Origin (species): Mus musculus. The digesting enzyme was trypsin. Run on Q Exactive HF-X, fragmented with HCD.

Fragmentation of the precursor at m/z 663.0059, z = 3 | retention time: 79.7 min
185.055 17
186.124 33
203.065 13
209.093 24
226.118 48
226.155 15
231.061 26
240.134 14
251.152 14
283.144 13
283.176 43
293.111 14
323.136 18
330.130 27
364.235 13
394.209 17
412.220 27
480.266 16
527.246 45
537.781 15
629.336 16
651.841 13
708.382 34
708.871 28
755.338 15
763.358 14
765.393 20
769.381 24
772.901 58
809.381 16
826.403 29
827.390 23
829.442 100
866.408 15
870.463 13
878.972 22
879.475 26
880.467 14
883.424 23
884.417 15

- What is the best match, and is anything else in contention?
  1) DDVLEILDDRRQWWK (prob. 0.99)

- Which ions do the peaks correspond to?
  203.065: a2
231.061: b2
330.130: b3
480.266: y6^2+
537.781: y7^2+
651.841: y9^2+
708.382: y10^2+
772.901: y11^2+
829.442: y12^2+
870.463: y13-NH3^2+
878.972: y13^2+
879.475: y13^2+ M+1

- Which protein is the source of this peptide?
  Epidermal growth factor receptor kinase substrate 8 (Eps8, Q08509), residues 554 to 568.